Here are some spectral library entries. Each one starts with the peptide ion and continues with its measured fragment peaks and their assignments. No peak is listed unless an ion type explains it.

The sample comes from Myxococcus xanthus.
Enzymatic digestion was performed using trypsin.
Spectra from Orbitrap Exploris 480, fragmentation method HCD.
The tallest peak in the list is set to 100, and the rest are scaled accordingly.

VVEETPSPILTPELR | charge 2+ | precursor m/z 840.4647
1122.65,"100"(y10)  938.57,"18"(y8)  514.30,"14"(y4)
1223.70,"13"(y11)  615.35,"11"(y5)  360.14,"10"(internal EET)
558.28,"10"(b5)  342.13,"9"(internal EET-H2O)  457.23,"9"(b4)
328.19,"9"(b3)  469.79,"8"(y8++)  728.43,"8"(y6)
561.83,"8"(y10++)  1481.78,"7"(y13)  259.09,"7"(internal EE)
1352.75,"7"(y12)  1025.60,"7"(y9)  459.21,"6"(internal VEET)
540.27,"6"(b5-H2O)  612.35,"6"(y11++)  358.16,"4"(internal VEE)
530.28,"4"(a5)  288.20,"4"(y2)  429.24,"3"(a4)
831.45,"3"(prec-H2O++)  603.35,"2"(y11-H2O++)  1105.64,"2"(y10-H2O 13C)
732.39,"2"(y13-H2O++)  1334.74,"2"(y12-H2O)  1104.63,"1"(y10-H2O)
1463.79,"1"(y13-H2O)  742.36,"1"(b7)  508.31,"1"(internal PSPIL)
724.36,"1"(b7-H2O)  552.82,"1"(y10-H2O++)
Estimated confidence: firm, 99%

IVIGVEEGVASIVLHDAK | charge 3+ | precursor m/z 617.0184
818.95,"100"(y16++)  953.54,"84"(y9)  762.41,"70"(y15++)
470.24,"41"(y4)  1109.64,"39"(y11)  684.37,"33"(y13++)
682.39,"32"(y6)  583.32,"29"(y5)  882.50,"28"(y8)
1238.68,"28"(y12)  795.46,"22"(y7)  555.32,"18"(y11++)
1052.61,"17"(y10)  664.37,"16"(y6-H2O)  1367.73,"16"(y13)
415.18,"16"(internal GVEE)  734.41,"14"(y14++ 13C)  270.18,"14"(internal VIG)
733.90,"13"(y14++)  333.18,"11"(y3)
Estimated confidence: firm, 99%

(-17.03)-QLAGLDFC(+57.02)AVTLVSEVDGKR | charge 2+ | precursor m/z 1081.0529
1103.61,"100"(y10)  581.29,"90"(b6)  790.41,"87"(y7)
1002.56,"58"(y9)  1202.67,"52"(y11)  728.36,"52"(b7)
1273.72,"50"(y12)  1433.76,"44"(y13)  466.26,"37"(b5)
360.24,"34"(y3)  889.47,"31"(y8)  353.18,"31"(b4)
888.39,"29"(b8)  703.38,"24"(y6)  848.44,"21"(y15++)
Estimated confidence: firm, 99%

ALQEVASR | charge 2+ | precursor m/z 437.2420
689.36,"100"(y6)  561.30,"72"(y5)  336.18,"61"(y6-H2O++)
333.19,"47"(y3)  432.26,"37"(y4)  672.33,"32"(y6-NH3)
671.34,"14"(y6-H2O)
Estimated confidence: firm, 98%

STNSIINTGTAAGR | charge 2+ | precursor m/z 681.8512
860.46,"100"(y9)  747.37,"65"(y8)  372.15,"28"(b4-H2O)
973.54,"21"(y10)  532.28,"21"(y6)  633.33,"19"(y7)
390.16,"17"(b4)  485.24,"16"(b5-H2O)  1060.57,"14"(y11)
475.25,"10"(a5)  843.44,"9"(y9-NH3)  730.35,"7"(y8-NH3)
285.12,"6"(b3-H2O)  315.17,"6"(internal NSI)  503.25,"5"(b5)
303.13,"5"(b3)  1174.62,"5"(y12)  842.45,"5"(y9-H2O)
374.21,"5"(y4)  297.16,"4"(internal NSI-H2O)  729.36,"4"(y8-H2O)
673.34,"4"(prec-NH3++)  303.18,"4"(y3)  599.31,"2"(b6-NH3)
672.84,"2"(prec-H2O++)  598.32,"2"(b6-H2O)  616.33,"2"(b6)
362.17,"2"(a4)  956.51,"2"(y10-NH3)  1043.55,"1"(y11-NH3)
Estimated confidence: firm, 99%